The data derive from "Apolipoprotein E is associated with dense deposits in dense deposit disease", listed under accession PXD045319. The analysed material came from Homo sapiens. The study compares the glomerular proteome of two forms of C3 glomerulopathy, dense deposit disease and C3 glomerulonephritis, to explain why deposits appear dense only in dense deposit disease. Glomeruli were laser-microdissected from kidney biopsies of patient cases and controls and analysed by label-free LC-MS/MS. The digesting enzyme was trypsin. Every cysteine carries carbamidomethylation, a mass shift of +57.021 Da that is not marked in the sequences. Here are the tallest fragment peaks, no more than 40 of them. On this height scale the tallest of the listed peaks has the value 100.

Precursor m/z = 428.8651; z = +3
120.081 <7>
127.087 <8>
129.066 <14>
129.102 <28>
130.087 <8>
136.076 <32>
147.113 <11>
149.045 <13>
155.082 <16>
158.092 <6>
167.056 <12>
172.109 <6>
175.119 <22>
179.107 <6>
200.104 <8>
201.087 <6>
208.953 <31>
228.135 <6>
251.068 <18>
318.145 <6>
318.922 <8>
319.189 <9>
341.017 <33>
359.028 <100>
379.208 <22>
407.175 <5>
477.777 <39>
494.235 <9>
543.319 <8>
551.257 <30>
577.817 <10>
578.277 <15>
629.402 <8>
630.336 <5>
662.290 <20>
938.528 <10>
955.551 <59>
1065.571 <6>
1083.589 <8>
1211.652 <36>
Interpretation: CKPGYQGDGFR (90%)
Mods: only the fixed ones; Molecular formula: C55H81N17O17S; Theoretical neutral mass: 1283.5717 Da; Intensity explained: 22%; Backbone bonds with an ion: 4 of 10; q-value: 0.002; Protein match: Nidogen-1 (NID1, P14543); Position in protein: 828-838; Protein's organism: Homo sapiens; Cleavage: one end was not made by the enzyme
Ion assignments:
120.081	immonium F
136.076	immonium Y
158.092	y1-17
175.119	y1
318.145	int. PGY
379.208	y3
494.235	y4
551.257	y5
662.290	y6-17